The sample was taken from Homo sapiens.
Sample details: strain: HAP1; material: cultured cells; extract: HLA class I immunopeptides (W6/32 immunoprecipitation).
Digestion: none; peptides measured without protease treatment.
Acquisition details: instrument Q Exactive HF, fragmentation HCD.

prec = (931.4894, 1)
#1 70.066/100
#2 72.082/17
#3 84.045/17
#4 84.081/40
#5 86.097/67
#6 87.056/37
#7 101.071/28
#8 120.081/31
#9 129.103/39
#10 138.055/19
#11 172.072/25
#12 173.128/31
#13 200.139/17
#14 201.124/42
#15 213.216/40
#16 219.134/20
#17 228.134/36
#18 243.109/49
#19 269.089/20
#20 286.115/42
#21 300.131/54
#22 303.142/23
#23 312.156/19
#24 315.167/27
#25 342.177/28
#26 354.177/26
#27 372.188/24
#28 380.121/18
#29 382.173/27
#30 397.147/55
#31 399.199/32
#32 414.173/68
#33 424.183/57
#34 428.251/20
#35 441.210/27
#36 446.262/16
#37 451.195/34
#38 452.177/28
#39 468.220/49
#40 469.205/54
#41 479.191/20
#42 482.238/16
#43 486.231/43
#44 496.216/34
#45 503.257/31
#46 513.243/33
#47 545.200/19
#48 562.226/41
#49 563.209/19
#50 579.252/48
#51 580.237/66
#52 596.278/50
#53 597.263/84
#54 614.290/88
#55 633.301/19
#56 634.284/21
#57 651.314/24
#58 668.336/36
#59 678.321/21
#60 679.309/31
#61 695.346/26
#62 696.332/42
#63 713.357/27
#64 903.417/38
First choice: SLNGNQVTV, near certain, 99%
PTMs: none
Chemical formula: C38H66N12O15
Precursor error: +5.4 ppm
Matched intensity: 46%
Bond coverage: 6 of 8
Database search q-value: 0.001
Protein match: Glutamine and serine-rich protein 1 (QSER1, Q2KHR3)
Organism: Homo sapiens
Neutral mass: 930.482 Da
Explained peaks:
72.082,V immonium
84.045,Q-NH3 immonium
86.097,L/I immonium
87.056,N immonium
101.071,Q immonium
173.128,a2
201.124,b2
219.134,y2
286.115,internal NGN
300.131,internal GNQ
315.167,b3
342.177,internal NQV
354.177,b4-H2O
372.188,b4
399.199,internal LNGN
414.173,internal NGNQ
428.251,y4-H2O
446.262,y4
468.220,b5-H2O
469.205,b5-NH3
486.231,b5
596.278,b6-H2O
597.263,b6-NH3
614.290,b6
695.346,b7-H2O
696.332,b7-NH3
713.357,b7